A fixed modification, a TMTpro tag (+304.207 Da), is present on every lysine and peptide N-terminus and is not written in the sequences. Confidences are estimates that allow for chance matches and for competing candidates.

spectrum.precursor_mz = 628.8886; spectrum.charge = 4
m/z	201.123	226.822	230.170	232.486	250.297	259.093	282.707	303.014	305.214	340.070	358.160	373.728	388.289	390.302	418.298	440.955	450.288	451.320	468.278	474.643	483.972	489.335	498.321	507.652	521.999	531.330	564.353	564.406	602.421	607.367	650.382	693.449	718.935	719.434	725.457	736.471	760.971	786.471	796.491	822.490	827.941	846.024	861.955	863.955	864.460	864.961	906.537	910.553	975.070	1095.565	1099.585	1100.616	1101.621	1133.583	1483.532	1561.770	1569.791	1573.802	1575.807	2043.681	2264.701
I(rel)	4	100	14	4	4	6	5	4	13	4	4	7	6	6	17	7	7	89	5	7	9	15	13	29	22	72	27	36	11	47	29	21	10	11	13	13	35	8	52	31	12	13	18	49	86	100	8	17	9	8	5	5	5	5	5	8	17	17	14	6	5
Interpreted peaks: y1 451.32, b10^3 531.33, b10^2 796.49, b12^3 607.37, y2 564.41, b9^2 760.97, y4 822.49, b9^3 507.65, b13^3 650.38, b11^3 564.35, y3 693.45, b12^2 910.55, tag ion 305.21, b11^2 846.02, b8^2 725.46, b8^3 483.97, b13^2 975.07, b7^3 450.29, b4^2 373.73, int EE 259.09, y2^2 282.71, int VT 201.12, int VEE 358.16
ID: RGIDKAVTAAVEELK
Confidence: confident, 99%
Next best: n/a
Mods: only the fixed ones
Monoisotopic mass: 2511.5206 Da
Precursor neutral mass: 2511.525 Da

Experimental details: The protease used was trypsin. The instrument was Orbitrap Fusion Lumos.